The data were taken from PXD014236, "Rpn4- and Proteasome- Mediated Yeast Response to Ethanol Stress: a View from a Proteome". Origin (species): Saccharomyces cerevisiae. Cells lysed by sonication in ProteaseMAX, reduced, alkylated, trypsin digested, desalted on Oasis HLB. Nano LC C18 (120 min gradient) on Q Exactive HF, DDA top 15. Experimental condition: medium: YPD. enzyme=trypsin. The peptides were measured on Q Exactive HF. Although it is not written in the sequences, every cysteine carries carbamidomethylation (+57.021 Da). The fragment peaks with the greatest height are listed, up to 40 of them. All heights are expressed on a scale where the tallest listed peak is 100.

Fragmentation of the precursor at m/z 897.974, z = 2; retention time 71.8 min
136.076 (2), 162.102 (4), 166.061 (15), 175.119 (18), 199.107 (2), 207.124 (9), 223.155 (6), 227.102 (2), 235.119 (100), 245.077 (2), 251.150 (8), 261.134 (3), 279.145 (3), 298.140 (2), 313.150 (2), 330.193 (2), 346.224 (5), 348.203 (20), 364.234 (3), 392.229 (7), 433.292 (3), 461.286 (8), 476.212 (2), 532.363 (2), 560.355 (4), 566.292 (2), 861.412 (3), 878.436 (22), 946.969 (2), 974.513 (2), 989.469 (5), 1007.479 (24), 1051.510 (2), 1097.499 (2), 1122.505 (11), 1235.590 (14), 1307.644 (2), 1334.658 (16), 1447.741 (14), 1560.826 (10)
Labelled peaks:
  175.119 y1 +R
  566.292 y4 +YLD
  878.436 y7 +PTN
  1007.479 y8 +E
  1122.505 y9 +D
  1235.590 y10 +L
  1334.658 y11 +V
  1447.741 y12 +L
  1560.826 y13 +L
  235.119 b2 +PH
  348.203 b3 +L
  461.286 b4 +L
  560.355 b5 +V
  861.412 y7-NH3
  989.469 y8-H2O
  330.193 b3-H2O
  207.124 a2
  433.292 a4
  532.363 a5
  199.107 int. PT
  223.155 int. HL-CO
  227.102 int. EP
  245.077 int. DE
  251.150 int. HL
  313.150 int. PTN
  364.234 int. HLL
  476.212 int. PTNY
  136.076 Imm-Y
Ranking:
1. PHLLVLDEPTNYLDR [0.50]
2. PHLIVLDEPTNYLDR [0.50]
The I/L forms fit the peaks equally well.